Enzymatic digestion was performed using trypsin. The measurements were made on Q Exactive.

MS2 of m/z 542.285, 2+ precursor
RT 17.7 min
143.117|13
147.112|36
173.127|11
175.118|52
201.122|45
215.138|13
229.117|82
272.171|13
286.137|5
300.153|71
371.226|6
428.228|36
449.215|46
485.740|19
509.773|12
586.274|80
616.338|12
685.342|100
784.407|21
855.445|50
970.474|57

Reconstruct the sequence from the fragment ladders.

Neutral precursor mass: 1082.555 Da, from m/z 542.285 at charge 2+.

y ladder from the C-terminus, baseline water + proton = 19.018:
y1 147.112: +128.094 = K
y? 449.215: +302.103 = residues not identified by this step
y? 586.274: +137.059 = H
y? 685.342: +99.068 = V
y? 784.407: +99.065 = V
y? 855.445: +71.038 = A
y? 970.474: +115.029 = D
Delta mass, final y ion to intact peptide (MH+): 113.09 = L/I

b fragments, read from the N-terminus, starting with one proton (1.007):
b2 229.117: +228.110 = possibly D + L/I, or E + V, or M + P
b3 300.153: +71.036 = A

Reading, N- to C-terminus: LDAVVH[302.103]K (unresolved stretches are given as masses). Read L as L or I.

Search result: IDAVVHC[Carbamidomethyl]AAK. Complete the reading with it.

C[Carbamidomethyl]AA weighs 302.105, for the gap of 302.103.
The peptide's calculated mass is 1082.554 Da.

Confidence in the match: almost certain
Peak annotations:
685.342 → y6
229.117 → b2
586.274 → y5
300.153 → b3
970.474 → y9
855.445 → y8
449.215 → y4
201.122 → a2
428.228 → y8 2+
147.112 → y1
784.407 → y7
485.740 → y9 2+
286.137 → internal DAV